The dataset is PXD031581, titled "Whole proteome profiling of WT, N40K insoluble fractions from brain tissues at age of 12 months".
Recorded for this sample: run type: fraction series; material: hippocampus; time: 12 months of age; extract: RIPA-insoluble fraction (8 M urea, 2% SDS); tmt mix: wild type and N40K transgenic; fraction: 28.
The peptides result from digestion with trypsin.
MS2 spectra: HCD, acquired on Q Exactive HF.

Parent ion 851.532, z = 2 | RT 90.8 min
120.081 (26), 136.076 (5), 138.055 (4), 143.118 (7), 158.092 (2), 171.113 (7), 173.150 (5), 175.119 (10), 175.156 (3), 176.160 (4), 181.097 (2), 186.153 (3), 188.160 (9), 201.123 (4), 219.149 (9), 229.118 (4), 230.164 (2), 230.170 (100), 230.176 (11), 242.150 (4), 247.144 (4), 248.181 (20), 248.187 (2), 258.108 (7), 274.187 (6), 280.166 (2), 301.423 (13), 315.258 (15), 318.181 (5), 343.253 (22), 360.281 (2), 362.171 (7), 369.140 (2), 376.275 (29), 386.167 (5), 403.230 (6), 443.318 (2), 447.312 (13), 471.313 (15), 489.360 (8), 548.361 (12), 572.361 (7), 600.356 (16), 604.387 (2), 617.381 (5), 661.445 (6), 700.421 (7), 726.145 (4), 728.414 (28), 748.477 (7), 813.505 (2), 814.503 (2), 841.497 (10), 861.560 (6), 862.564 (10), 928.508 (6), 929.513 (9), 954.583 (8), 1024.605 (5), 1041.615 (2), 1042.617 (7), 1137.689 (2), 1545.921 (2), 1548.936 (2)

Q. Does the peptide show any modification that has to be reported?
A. The answer is yes: a TMT 6/10/11-plex tag on the N-terminus and a TMT 6/10/11-plex tag on K11.

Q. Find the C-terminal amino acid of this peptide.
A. K = lysine.

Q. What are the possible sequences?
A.
* [+229.1629]-LQEQILSLTAK[+229.1629], 0.99

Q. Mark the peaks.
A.
230.170,tag ion
315.258,a1
343.253,b1
376.275,y1
386.167,internal-QEQ
443.318,a2
447.312,y2
471.313,b2
548.361,y3
572.361,a3
600.356,b3
661.445,y4
700.421,a4
728.414,b4
748.477,y5
813.505,a5
841.497,b5
861.560,y6
954.583,b6
1041.615,b7

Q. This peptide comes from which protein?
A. Myeloid/lymphoid or mixed-lineage leukemia; translocated to, 6 (Mllt6, B1AR10), residues 752 to 762.